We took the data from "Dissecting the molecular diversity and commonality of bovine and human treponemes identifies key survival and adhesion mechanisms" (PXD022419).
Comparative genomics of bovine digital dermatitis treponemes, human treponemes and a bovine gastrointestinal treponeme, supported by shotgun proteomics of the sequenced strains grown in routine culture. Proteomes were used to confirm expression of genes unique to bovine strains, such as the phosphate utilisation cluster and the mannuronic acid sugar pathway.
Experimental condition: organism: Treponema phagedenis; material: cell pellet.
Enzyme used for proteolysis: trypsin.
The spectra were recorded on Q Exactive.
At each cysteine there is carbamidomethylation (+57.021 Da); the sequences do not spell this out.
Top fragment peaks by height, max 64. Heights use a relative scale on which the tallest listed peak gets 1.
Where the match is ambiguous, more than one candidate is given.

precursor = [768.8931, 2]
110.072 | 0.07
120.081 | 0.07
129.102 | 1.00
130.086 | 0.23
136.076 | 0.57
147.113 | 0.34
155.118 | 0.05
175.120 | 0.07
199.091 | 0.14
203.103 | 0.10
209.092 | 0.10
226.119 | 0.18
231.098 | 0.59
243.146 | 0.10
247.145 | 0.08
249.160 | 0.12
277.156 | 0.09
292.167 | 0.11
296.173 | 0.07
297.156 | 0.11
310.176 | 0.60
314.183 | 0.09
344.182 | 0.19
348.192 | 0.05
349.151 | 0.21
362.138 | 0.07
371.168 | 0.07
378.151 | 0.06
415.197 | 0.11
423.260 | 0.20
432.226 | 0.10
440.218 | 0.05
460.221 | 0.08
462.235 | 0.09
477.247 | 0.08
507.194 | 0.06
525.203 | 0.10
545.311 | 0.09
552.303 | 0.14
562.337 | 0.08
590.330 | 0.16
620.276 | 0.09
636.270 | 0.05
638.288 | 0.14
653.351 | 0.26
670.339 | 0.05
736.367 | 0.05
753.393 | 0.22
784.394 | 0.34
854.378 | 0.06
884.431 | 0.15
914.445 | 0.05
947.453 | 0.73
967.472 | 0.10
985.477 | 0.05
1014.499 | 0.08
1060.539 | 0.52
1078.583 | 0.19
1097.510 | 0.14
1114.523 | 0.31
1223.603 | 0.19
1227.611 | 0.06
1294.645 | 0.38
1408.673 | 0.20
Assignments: 147.113: y(1), 310.176: y(2), 423.260: y(3), 552.303: y(4), 653.351: y(5), 784.394: y(6), 947.453: y(7), 1060.539: y(8), 1223.603: y(9), 1294.645: y(10), 1408.673: y(11), 243.146: b(2), 314.183: b(3), 477.247: b(4), 590.330: b(5), 753.393: b(6), 884.431: b(7), 985.477: b(8), 1114.523: b(9), 1227.611: b(10), 129.102: y(1)-18, 130.086: y(1)-17, 292.167: y(2)-18, 226.119: b(2)-17, 296.173: b(3)-18, 297.156: b(3)-17, 460.221: b(4)-17, 736.367: b(6)-17, 967.472: b(8)-18, 562.337: a(5), 203.103: int. TE-28, 231.098: int. TE, 249.160: int. YL-28, 277.156: int. YL, 344.182: int. TEI, 348.192: int. AYL, 349.151: int. NAY, 362.138: int. MTE, 440.218: int. YLY, 462.235: int. NAYL, 525.203: int. YMTE, 136.076: Imm-Y
Proposed peptides: {"KNAYLYMTEIYK": "firm, 99%"}
Modifications: none
Calculated mass: 1535.7694 Da
Precursor error: +1.5 ppm
Matched intensity: 83%
Cleavages seen: 11 of 11
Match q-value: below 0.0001
Protein match: Uncharacterized protein (FUT82_06465, A0A0B7GV07)
Observed mass: 1535.772 Da
Residues the ladder does not order: none